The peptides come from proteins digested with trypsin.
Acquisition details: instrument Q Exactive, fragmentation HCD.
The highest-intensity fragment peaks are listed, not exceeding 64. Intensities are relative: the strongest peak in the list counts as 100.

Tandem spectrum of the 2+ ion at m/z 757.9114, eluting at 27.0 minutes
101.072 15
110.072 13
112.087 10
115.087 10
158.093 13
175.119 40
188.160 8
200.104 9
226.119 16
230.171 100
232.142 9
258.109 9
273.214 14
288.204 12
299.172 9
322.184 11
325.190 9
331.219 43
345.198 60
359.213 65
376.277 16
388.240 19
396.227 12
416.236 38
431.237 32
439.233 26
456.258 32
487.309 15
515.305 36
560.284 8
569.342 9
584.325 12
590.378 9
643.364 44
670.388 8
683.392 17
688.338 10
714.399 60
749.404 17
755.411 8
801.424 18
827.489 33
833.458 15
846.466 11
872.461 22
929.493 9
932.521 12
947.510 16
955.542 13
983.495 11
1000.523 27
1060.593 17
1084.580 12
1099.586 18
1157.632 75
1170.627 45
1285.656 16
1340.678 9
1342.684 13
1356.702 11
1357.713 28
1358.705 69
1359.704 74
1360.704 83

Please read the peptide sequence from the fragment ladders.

Since the precursor at m/z 757.9114 has charge 2+, its neutral mass is 1513.808 Da.

The y ladder begins at 19.018 (water plus a proton) and is read from the C-terminus:
y1 175.119: +156.101 = R
y2 232.142: +57.023 = G
y4 431.237: +199.095 = maybe A + Q; order not shown
y5 560.284: +129.047 = E
y6 688.338: +128.054 = Q
y7 801.424: +113.086 = L/I
y8 872.461: +71.037 = A
y9 1000.523: +128.062 = Q
y10 1099.586: +99.063 = V
y11 1170.627: +71.041 = A
Subtract the last y ion from the whole peptide (MH+): 344.19 = D with the terminal +229.16

b series, N-terminal end first, starting from the mass of a proton (1.007):
b1 345.198: +344.191 = D with the terminal +229.16
b2 416.236: +71.038 = A
b3 515.305: +99.069 = V
b4 643.364: +128.059 = Q
b5 714.399: +71.035 = A
b6 827.489: +113.090 = L/I
b7 955.542: +128.053 = Q
b8 1084.580: +129.038 = E

These steps get as far as [+229.1629]-DAVQALQE(199.095 Da)GR, leaving the gaps open. Mass does not tell L from I, so L stands for either.

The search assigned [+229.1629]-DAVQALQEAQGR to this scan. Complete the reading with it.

199.095: AQ, 199.096 by calculation
Total: 1513.805 Da calculated, 1513.808 Da from the precursor.

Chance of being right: 99%
What each peak is: imm. Q at 101.07 | imm. R-NH3 at 112.09 | y1-NH3 at 158.09 | y1 at 175.12 | intact tag at 230.17 | y2 at 232.14 | int. AVQ at 299.17 | b1 at 345.20 | a2 at 388.24 | b2 at 416.24 | y4 at 431.24 | a3 at 487.31 | b3 at 515.31 | y5 at 560.28 | b4 at 643.36 | y6 at 688.34 | b5 at 714.40 | p-NH3²⁺ at 749.40 | y7 at 801.42 | b6 at 827.49 | y8 at 872.46 | b7 at 955.54 | y9-NH3 at 983.50 | y9 at 1000.52 | b8 at 1084.58 | y10 at 1099.59 | y11 at 1170.63
Likely also present: [+229.1629]-EPQVYTLPPSR (2+), giving y4 at 456.26 | y5 at 569.34 | b3 at 584.33 | y6 at 670.39 | b4 at 683.39 | y7 at 833.46 | y8 at 932.52 | b6 at 947.51 | b7 at 1060.59 | y10 at 1157.63